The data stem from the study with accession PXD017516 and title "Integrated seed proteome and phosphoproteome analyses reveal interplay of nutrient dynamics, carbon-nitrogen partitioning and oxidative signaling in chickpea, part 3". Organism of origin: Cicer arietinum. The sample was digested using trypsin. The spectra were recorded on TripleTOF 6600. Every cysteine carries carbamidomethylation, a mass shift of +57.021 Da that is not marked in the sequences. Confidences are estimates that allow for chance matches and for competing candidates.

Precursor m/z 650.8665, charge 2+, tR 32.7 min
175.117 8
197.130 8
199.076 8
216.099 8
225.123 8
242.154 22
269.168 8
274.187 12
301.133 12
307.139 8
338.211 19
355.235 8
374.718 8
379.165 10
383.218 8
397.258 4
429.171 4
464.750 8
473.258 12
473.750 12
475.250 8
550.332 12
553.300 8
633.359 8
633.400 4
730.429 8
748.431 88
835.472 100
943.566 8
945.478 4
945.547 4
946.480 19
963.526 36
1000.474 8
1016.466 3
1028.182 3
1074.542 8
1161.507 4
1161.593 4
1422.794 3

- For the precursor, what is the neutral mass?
  It is 1299.718 Da, since (m/z − 1.00728) × 2 gives that value.

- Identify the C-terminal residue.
  Arginine, written R.

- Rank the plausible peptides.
  [Gln->pyro-Glu]-QIIQSPTYIVR
How sure: 99%

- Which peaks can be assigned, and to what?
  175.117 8 y1
197.130 8 a2
199.076 8 none
216.099 8 internal-QS
225.123 8 b2
242.154 22 none
269.168 8 none
274.187 12 y2
301.133 12 none
307.139 8 none
338.211 19 b3
355.235 8 internal-IIQ
374.718 8 y6++
379.165 10 none
383.218 8 none
397.258 4 none
429.171 4 none
464.750 8 none
473.258 12 y8-H2O++
473.750 12 y8-NH3++
475.250 8 none
550.332 12 y4
553.300 8 b5
633.359 8 none
633.400 4 none
730.429 8 y6-H2O
748.431 88 y6
835.472 100 y7
943.566 8 none
945.478 4 none
945.547 4 none
946.480 19 none
963.526 36 y8
1000.474 8 none
1016.466 3 none
1028.182 3 none
1074.542 8 none
1161.507 4 none
1161.593 4 none
1422.794 3 none

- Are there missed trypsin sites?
  No missed cleavages.

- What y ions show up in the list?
  y1, y2, y4, y6, y7 and y8.

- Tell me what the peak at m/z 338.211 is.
  mz=338.211; ion=b3; description=the first 3 residues (QII), charge 1+